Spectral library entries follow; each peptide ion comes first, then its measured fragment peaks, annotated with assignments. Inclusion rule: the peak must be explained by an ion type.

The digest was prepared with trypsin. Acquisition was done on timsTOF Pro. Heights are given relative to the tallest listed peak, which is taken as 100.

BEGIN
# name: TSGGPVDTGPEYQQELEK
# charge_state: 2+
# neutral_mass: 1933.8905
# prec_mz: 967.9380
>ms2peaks
499.241:18 "b6"
518.277:63 "y4"
614.274:22 "b7"
646.332:84 "y5"
715.329:21 "b8"
757.364:30 "y6-NH3"
774.391:31 "y6"
816.876:37 "y14^2"
873.910:100 "y16^2"
937.441:20 "y7"
959.444:33 "p-NH3^2"
1048.500:24 "y8-H2O"
1163.543:22 "y9"
1220.564:21 "y10"
1321.594:29 "y11"
1436.643:66 "y12"
END
Match confidence: near certain